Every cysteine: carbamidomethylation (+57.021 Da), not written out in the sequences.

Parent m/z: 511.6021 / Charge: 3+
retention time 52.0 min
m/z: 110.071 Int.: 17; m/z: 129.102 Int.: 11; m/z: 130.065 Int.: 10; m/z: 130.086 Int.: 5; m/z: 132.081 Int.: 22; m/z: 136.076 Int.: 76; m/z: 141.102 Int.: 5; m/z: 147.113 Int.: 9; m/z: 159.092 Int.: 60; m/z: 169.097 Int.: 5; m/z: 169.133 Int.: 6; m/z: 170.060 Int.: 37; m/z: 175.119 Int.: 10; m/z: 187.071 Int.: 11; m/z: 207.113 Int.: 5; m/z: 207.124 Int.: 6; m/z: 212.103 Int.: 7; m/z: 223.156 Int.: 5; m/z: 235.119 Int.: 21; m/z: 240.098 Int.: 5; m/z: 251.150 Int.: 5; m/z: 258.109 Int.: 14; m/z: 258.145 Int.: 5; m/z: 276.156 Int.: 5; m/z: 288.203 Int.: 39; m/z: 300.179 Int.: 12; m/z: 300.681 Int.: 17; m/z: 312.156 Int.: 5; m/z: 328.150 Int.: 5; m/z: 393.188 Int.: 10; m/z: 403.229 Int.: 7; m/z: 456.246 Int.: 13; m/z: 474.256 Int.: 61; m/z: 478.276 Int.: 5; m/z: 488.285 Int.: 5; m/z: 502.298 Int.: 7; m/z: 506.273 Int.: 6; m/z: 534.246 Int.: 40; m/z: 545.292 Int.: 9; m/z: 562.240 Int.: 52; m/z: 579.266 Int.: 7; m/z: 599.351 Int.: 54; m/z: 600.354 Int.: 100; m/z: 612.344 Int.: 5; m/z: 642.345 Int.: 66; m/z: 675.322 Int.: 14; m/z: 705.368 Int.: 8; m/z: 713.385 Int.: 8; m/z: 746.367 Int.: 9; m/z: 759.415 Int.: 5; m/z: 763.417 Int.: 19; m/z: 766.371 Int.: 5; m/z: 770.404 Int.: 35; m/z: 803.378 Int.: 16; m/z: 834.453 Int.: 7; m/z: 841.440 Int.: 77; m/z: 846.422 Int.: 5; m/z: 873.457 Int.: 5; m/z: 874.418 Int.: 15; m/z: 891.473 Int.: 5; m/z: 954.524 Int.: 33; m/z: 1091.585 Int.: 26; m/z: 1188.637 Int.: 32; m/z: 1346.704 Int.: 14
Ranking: {"WSAPHIAGAPAPTEK": 0.99}
Mods: none
Calculated mass: 1531.7783 Da
Precursor mass error: +4.0 ppm
Intensity explained: 41%
Cleavages seen: 12 of 14
Measured neutral mass: 1531.784 Da
Order not fixed by the main ion series: S2-A3, P12-T13
Interpreted peaks: 110.071 (imm H); 129.102 (y1-H2O+); 130.086 (y1-NH3+); 147.113 (y1+); 159.092 (imm W); 258.145 (y2-H2O+); 276.156 (y2+); 328.150 (int(PTE)); 393.188 (int(SAPH)); 456.246 (y4-H2O+); 474.256 (y4+); 545.292 (y5+); 579.266 (b5+); 642.345 (y6+); 713.385 (y7+); 770.404 (y8+); 841.440 (y9+); 954.524 (y10+); 1091.585 (y11+); 1188.637 (y12+); 1346.704 (y14+)

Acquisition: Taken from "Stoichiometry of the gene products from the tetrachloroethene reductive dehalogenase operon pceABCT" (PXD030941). Protease: trypsin. Instrument: Orbitrap Exploris 480.